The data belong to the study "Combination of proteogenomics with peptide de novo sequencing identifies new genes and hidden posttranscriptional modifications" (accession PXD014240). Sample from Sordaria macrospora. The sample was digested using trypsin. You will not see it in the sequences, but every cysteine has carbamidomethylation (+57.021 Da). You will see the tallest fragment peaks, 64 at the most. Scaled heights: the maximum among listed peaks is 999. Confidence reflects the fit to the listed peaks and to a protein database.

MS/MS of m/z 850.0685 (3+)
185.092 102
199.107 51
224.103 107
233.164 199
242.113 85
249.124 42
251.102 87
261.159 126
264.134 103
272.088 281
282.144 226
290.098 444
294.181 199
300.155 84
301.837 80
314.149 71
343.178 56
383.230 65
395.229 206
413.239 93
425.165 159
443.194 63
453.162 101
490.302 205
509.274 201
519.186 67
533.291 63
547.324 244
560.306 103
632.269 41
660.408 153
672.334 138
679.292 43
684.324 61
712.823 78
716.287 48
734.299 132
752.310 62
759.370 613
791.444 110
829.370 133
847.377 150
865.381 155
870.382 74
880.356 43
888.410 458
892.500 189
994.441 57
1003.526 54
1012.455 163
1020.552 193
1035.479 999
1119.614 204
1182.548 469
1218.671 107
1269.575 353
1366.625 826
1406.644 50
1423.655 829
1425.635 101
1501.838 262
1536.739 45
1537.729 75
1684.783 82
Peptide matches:
1) SSDYPTTIFIGPSFFESYNTFK - 99%
PTMs: none
Theoretical neutral mass: 2547.1846 Da
Bond coverage: 14 of 21
Measured neutral mass: 2547.184 Da
Residues whose order the peaks leave open: S1-D3, P5-T7, I8-F9, S13-F14, F21-K22
Assignments: 185.092 is internal-PS | 199.107 is internal-PT | 224.103 is internal-GPS-H2O | 233.164 is internal-IF-CO | 242.113 is internal-GPS | 249.124 is internal-TF | 251.102 is internal-SY | 261.159 is internal-IF | 272.088 is b3-H2O | 282.144 is internal-PTT-H2O | 290.098 is b3 | 294.181 is y2 | 300.155 is internal-PTT | 395.229 is y3 | 413.239 is internal-PTTI | 425.165 is a4 | 453.162 is b4 | 509.274 is y4 | 560.306 is internal-PTTIF | 672.334 is y5 | 734.299 is b7-H2O | 752.310 is b7 | 759.370 is y6 | 847.377 is b8-H2O | 888.410 is y7 | 1012.455 is b9 | 1035.479 is y8 | 1269.575 is y10 | 1366.625 is y11 | 1423.655 is y12 | 1536.739 is y13 | 1537.729 is y13 isotope